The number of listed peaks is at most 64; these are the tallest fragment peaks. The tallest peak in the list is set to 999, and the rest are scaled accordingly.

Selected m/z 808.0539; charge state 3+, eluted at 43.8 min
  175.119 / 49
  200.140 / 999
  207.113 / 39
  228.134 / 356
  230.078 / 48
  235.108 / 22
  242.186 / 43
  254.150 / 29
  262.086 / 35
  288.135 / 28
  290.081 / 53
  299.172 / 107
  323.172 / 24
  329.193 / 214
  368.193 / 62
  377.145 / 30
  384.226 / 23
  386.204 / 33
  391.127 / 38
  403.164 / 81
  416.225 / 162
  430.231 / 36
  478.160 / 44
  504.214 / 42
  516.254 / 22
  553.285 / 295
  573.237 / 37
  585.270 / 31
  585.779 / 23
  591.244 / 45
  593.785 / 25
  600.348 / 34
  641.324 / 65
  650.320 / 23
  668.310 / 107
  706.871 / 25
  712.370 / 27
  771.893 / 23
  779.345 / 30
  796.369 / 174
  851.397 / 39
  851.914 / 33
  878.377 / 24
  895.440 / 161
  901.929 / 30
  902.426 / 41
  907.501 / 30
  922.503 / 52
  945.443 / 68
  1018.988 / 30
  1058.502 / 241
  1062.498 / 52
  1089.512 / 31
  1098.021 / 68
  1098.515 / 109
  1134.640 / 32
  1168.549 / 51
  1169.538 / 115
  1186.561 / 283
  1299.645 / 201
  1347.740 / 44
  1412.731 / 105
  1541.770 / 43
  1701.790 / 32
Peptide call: [Carbamidomethyl]-GLASFSTC[Carbamidomethyl]ELIQYVQDHSPGR (0.70)
Neutral mass: 2421.140 Da
Annotated peaks:
175.119 y1+
200.140 a2+
207.113 int. SF-CO
228.134 b2+
235.108 int. SF
262.086 int. TC[Carbamidomethyl]
290.081 int. C[Carbamidomethyl]E
299.172 b3+
329.193 y3+
368.193 b4-H2O+
386.204 b4+
391.127 int. TC[Carbamidomethyl]E
403.164 int. C[Carbamidomethyl]EL
416.225 y4+
478.160 int. STC[Carbamidomethyl]E
504.214 int. TC[Carbamidomethyl]EL
553.285 y5+
585.270 y10-NH3++
593.785 y10++
641.324 y11-H2O++
650.320 y11++
668.310 y6+
706.871 y12++
779.345 y7-NH3+
796.369 y7+
851.397 y14++
895.440 y8+
901.929 y15++
902.426 y15++ 13C
945.443 y16++
1018.988 y17++
1058.502 y9+
1062.498 y18++
1089.512 y19-NH3++
1098.021 y19++
1098.515 y19++ 13C
1168.549 y10-H2O+
1169.538 y10-NH3+
1186.561 y10+
1299.645 y11+
1412.731 y12+
1541.770 y13+
1701.790 y14+

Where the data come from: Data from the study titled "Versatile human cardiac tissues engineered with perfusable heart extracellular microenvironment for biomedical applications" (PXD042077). The sample was prepared from Sus scrofa domesticus. Recorded for this sample: material: decellularized heart extracellular matrix hydrogel. Digested with trypsin. Instrument: Q Exactive HF (fragmentation by HCD).